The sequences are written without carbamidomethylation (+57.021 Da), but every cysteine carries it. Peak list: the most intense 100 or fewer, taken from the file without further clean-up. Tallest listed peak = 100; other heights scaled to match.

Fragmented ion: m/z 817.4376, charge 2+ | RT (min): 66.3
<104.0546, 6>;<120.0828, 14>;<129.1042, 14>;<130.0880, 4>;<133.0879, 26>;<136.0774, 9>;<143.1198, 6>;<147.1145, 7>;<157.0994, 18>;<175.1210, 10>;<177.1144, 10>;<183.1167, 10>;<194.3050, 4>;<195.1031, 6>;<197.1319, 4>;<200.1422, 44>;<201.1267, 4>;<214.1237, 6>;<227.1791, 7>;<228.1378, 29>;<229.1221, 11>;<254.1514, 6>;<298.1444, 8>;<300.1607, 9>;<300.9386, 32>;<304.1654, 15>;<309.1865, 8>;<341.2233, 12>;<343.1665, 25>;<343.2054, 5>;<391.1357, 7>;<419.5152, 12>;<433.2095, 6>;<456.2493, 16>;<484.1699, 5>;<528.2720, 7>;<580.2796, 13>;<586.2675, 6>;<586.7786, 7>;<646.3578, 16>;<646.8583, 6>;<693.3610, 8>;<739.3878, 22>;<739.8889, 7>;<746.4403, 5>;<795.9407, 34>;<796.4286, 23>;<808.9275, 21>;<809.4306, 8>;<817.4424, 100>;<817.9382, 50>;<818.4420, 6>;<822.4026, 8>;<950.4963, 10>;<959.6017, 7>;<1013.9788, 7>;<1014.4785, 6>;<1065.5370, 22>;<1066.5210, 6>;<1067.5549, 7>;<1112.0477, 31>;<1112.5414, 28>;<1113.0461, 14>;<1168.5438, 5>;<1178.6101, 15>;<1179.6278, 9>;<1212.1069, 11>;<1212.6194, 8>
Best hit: (carb)-IADLLDKEIFEER
Confidence in the match: 0.90
Mods: carbamylation on the N-terminus
Molecular formula: C72H116N18O25
Error: +15.1 ppm
Intensity explained: 40%
Source protein: Adenylosuccinate synthetase (purA, A0AAW9K7M9)
Position in protein: 147-159
Protein's organism: Carnobacterium maltaromaticum
Neutral mass: 1632.861 Da
Labelled peaks: [(120.08, "imm F"), (129.10, "a_1"), (157.10, "b_1"), (175.12, "y_1"), (200.14, "a_2"), (201.13, "DL-28 internal"), (227.18, "LL internal"), (228.14, "b_2"), (229.12, "DL internal"), (300.16, "ADL internal"), (304.17, "y_2"), (343.17, "b_3"), (433.21, "y_3"), (456.25, "b_4"), (580.28, "y_4"), (646.36, "y_10^2+"), (646.86, "y_10^2+ iso1"), (693.36, "y_5"), (739.39, "y_12^2+"), (739.89, "y_12^2+ iso1"), (808.93, "p-17^2+"), (809.43, "p-17^2+ iso1"), (822.40, "y_6"), (950.50, "y_7"), (1065.54, "y_8"), (1178.61, "y_9")]

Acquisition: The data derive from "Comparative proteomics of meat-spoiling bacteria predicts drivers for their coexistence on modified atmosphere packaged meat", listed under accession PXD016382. The sample: material: bacterial cells; medium: meat simulation medium; time: exponential growth phase. Digestion enzyme: trypsin. Setup: Q Exactive HF-X, HCD.